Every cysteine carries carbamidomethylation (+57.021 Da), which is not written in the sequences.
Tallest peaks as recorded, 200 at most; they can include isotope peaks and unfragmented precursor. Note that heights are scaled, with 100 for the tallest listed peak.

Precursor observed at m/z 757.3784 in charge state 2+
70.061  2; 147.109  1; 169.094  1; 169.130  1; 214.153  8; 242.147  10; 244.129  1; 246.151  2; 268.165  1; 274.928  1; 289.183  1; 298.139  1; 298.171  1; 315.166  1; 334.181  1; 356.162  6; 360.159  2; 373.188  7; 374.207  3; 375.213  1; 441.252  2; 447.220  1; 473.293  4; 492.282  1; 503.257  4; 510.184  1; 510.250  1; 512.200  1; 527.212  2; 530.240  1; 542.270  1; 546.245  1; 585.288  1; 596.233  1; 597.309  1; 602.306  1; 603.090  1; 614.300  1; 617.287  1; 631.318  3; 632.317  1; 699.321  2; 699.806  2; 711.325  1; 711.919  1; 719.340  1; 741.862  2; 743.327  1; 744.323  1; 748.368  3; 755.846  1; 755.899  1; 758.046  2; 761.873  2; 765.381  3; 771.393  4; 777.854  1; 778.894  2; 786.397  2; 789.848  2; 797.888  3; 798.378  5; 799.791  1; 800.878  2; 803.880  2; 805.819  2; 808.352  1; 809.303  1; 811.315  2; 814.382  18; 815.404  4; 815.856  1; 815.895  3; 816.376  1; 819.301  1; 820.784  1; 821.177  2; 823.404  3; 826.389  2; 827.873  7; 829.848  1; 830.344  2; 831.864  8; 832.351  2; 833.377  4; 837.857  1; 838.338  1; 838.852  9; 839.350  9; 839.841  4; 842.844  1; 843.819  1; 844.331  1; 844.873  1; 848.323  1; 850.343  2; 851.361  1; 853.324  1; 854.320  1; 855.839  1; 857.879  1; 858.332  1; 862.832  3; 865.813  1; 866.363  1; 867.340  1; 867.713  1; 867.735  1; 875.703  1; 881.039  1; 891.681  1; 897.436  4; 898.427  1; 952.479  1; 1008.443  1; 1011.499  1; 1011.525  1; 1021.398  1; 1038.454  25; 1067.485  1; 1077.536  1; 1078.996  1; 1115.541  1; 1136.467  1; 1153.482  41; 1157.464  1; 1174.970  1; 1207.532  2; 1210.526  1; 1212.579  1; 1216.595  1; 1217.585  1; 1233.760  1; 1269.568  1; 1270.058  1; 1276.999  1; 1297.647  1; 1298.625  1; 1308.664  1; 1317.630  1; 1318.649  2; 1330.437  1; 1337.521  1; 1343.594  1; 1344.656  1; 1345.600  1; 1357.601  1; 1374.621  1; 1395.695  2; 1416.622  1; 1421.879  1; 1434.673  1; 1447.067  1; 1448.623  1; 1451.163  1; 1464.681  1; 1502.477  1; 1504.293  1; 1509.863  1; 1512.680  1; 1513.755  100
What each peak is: {"447.220": "y4", "952.479": "y8", "1115.541": "y9", "1216.595": "y10", "1317.630": "y11", "298.171": "b3", "315.166": "y3-H2O", "699.321": "y12-NH3²⁺", "748.368": "p-H2O²⁺", "1513.755": "p"}
Proposed peptide: VPTTYTQLYNDAK
Confidence in the match: very likely, 90%
Modified residues: none; Chemical formula: C68H104N16O23; Monoisotopic mass: 1512.7460 Da; Share of listed intensity explained: 25%; Bond coverage: 5 of 12; Protein: CUT1 family ABC transporter substrate-binding component (CSP5_0850, A0A1N5UA36); Residues: 271-283; Taxon: Cuniculiplasma divulgatum; Order taken from the database: V1-P2, T6-Y9, N10-K13

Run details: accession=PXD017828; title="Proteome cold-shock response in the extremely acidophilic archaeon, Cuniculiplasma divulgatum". Species of origin: Cuniculiplasma divulgatum. The study asks how the acidophilic archaeon Cuniculiplasma divulgatum responds to a short cold shock. Triplicate exponential cultures grown at 37 °C were split; one half was placed at 0 °C for 3 h while the other half stayed at 37 °C, and intracellular proteomes were compared by label-free quantification. Peptides were generated by digestion with trypsin.